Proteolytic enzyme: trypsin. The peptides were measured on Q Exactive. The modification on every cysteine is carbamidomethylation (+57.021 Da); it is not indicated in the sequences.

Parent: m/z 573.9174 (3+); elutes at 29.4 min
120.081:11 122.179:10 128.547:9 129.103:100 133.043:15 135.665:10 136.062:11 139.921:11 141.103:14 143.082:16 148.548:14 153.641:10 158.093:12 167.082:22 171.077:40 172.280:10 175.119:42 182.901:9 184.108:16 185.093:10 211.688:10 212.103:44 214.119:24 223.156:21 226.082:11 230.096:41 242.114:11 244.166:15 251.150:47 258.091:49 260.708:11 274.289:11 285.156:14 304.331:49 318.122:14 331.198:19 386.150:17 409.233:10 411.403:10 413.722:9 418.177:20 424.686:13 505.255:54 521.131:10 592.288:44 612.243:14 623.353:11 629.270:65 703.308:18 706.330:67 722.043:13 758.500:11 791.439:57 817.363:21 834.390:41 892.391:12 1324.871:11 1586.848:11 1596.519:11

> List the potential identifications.
KCEPNPCQNSGICR, probability 0.99

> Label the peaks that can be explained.
175.119 is y1 | 505.255 is y4 | 592.288 is y5 | 706.330 is y6 | 834.390 is y7 | 418.177 is b3 | 629.270 is b5 | 158.093 is y1-NH3 | 318.122 is y2-NH3 | 817.363 is y7-NH3 | 612.243 is b5-NH3 | 386.150 is internal-PCQ | 133.043 is imm. C(cam)

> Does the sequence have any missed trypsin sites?
Cleavage did not occur after K1; the total is 1.

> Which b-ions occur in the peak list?
b3 and b5.